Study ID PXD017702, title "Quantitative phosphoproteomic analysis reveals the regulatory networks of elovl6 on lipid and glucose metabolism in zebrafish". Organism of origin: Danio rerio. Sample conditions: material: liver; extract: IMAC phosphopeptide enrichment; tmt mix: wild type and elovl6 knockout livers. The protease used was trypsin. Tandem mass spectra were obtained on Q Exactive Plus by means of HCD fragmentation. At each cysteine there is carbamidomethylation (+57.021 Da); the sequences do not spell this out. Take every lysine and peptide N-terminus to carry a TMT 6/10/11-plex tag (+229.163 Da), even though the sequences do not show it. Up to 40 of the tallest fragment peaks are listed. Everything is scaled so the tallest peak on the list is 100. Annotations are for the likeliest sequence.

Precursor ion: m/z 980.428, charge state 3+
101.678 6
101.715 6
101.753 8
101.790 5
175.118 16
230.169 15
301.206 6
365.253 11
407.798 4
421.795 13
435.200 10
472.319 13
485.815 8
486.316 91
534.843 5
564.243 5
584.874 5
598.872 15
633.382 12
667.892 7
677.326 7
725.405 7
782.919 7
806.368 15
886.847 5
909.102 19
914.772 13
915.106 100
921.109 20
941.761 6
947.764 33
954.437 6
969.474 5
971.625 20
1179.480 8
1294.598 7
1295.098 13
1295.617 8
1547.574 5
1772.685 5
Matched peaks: 175.118: y1; 435.200: y3; 564.243: y4; 677.326: y5; 806.368: y6; 1179.480: y9; 301.206: b1; 365.253: b3++; 421.795: b4++; 971.625: b5; 486.316: b5++; 534.843: b6++; 598.872: b7++; 633.382: b8-H3PO4++; 947.764: prec-H3PO4+++; 230.169: tag ion
Rank 1: AAKLEPQS(ph)S(ph)DDEEDELEMER, 99%
Mods: phosphorylation on S8 and phosphorylation on S9
Elemental formula: C109[13C]8H191N27[15N]2O52P2S
Backbone bonds with an ion: 12 of 19
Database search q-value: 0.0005
From protein: rRNA biogenesis protein RRP36 (rrp36, Q1L876)
Position in protein: 15-34
Taxon: Danio rerio
Order not shown by the fragments: A2-K3, S8-D11, E12-D14, M18-E19